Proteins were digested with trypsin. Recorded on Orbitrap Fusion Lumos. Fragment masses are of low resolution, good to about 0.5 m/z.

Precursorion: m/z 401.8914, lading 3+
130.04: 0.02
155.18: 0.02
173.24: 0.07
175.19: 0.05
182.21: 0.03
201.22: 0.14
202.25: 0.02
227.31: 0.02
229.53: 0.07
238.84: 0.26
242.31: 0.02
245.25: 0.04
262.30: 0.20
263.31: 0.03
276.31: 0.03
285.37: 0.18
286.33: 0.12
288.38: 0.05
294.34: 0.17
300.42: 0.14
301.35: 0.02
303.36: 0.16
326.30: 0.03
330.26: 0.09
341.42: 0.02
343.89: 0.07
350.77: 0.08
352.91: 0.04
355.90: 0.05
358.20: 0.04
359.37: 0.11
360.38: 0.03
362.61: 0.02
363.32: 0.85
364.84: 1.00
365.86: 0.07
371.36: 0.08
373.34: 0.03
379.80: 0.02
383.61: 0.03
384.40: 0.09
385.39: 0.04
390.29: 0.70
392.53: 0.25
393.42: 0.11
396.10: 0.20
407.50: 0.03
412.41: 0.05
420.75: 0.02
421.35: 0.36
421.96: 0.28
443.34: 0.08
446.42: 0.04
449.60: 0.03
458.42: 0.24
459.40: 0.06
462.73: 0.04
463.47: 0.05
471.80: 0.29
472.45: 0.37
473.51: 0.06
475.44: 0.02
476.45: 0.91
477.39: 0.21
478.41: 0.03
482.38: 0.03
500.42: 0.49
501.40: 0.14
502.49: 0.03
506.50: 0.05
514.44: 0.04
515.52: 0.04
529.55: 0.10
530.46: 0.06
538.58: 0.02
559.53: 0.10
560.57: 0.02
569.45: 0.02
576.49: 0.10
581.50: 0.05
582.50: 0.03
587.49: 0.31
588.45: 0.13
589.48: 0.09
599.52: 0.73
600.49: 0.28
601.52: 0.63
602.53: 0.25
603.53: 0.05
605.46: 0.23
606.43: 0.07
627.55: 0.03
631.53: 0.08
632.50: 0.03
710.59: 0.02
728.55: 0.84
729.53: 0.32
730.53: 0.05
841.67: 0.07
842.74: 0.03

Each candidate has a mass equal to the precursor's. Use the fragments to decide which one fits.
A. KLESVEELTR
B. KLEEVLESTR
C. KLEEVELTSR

C fits best. Matched ions (b and y): 10 for A, 16 for B and 21 for C.

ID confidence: 0.99
Fragment matches: y1 at 175.19; y2 at 262.30; y3 at 363.32; y4 at 476.45; y4(2+) at 238.84; y5 at 605.46; y5(2+) at 303.36; b2 at 242.31; b3 at 371.36; b4 at 500.42; b5 at 599.52; b5(2+) at 300.42; b6 at 728.55; b6(2+) at 364.84; b7 at 841.67; b7(2+) at 421.35; b8(2+) at 471.80; y4-H2O at 458.42; y5-H2O(2+) at 294.34; y9-H2O(2+) at 529.55; parent-H2O(3+) at 396.10; y4+i at 477.39; b4+i at 501.40; b5+i at 600.49; y5+i at 606.43; b6+i at 729.53; b7+i at 842.74